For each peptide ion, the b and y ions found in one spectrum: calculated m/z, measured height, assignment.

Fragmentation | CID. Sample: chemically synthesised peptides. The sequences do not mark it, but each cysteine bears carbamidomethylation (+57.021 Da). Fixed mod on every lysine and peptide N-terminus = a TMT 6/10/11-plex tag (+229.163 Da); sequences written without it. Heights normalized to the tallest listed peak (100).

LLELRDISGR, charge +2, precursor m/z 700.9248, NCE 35
319.172 1 y3
343.254 16 b1
408.738 3 y7++
432.257 99 y4
456.338 7 b2
473.259 7 y8++
485.300 9 b6++
529.801 13 y9++
541.842 11 b7++
547.283 16 y5
585.381 40 b3
613.869 43 b9++
816.469 17 y7
854.566 13 b5
945.511 3 y8
969.593 100 b6
1058.595 11 y9
1082.677 1 b7
1226.731 13 b9

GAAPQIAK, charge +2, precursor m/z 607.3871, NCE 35
287.192 10 b1
344.731 3 y4++
358.229 37 b2
376.276 52 y1
428.776 5 y6++
429.266 77 b3
447.313 37 y2
464.295 21 y7++
526.319 6 b4
560.397 18 y3
654.377 19 b5
688.456 3 y4
767.461 21 b6
785.508 100 y5
838.498 23 b7
856.545 24 y6
927.582 11 y7

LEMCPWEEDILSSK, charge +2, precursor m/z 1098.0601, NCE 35
343.254 11 b1
376.276 15 y1
463.308 16 y2
472.297 47 b2
550.340 41 y3
575.314 9 y8++
603.337 28 b3
663.424 28 y4
763.368 61 b4
776.508 73 y5
796.895 2 y11++
860.421 3 b5
862.415 2 y12++
891.535 23 y6
926.937 2 y13++
1020.577 40 y7
1046.500 11 b6
1149.620 16 y8
1175.543 28 b7
1304.585 22 b8
1335.699 8 y9
1419.612 68 b9
1432.752 100 y10
1532.696 16 b10
1592.783 24 y11
1645.780 27 b11
1723.823 19 y12
1732.812 7 b12
1819.844 4 b13
1852.866 11 y13

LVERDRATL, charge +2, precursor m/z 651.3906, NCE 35
230.648 7 y4++
233.150 1 y2
343.254 11 b1
421.750 10 b5++
442.323 11 b2
460.288 86 y4
480.267 2 y8++
499.801 20 b6++
535.319 6 b7++
571.365 41 b3
575.315 15 y5
585.843 56 b8++
727.466 11 b4
731.416 12 y6
842.493 100 b5
860.458 2 y7
959.527 4 y8

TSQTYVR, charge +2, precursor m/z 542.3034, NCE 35
175.119 30 y1
274.187 5 y2
331.218 11 b1
377.198 2 y6++
418.250 10 b2
437.251 7 y3
546.308 10 b3
647.356 60 b4
666.357 11 y5
753.389 41 y6
810.419 100 b5
909.488 72 b6

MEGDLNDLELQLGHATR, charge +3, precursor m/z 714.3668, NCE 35
242.635 6 y4++
276.167 6 y2
327.688 3 y6++
347.204 12 y3
361.211 8 b1
391.717 3 y7++
448.259 15 y8++
484.263 28 y4
490.253 17 b2
512.780 9 y9++
541.284 100 y5
547.275 8 b3
569.322 40 y10++
626.836 9 y11++
654.368 68 y6
662.302 58 b4
683.857 23 y12++
740.399 18 y13++
775.386 42 b5
782.427 58 y7
797.913 6 y14++
826.424 18 y15++
889.429 29 b6
890.945 18 y16++
895.511 46 y8
897.948 15 b14++
933.467 11 b15++
983.991 18 b16++
1004.456 78 b7
1024.553 31 y9
1117.540 18 b8
1137.637 3 y10
1246.582 31 b9
1252.664 3 y11
1359.666 8 b10
1487.725 3 b11
1657.830 2 b13

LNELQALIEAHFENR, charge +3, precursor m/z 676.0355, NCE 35
289.162 21 y2
343.254 5 b1
351.670 19 y5++
387.188 12 y6++
418.204 12 y3
451.709 10 y7++
457.297 5 b2
508.251 17 y8++
565.273 67 y4
586.340 100 b3
600.312 15 y10++
664.341 15 y11++
699.424 23 b4
702.332 61 y5
720.883 7 y12++
731.417 14 b11++
773.369 48 y6
785.405 5 y13++
804.951 18 b12++
827.482 21 b5
842.426 17 y14++
869.472 74 b13++
898.520 65 b6
902.411 76 y7
926.494 20 b14++
1011.604 38 b7
1015.496 45 y8
1124.688 8 b8
1128.580 7 y9
1199.617 7 y10
1253.730 6 b9
1324.767 7 b10
1327.675 2 y11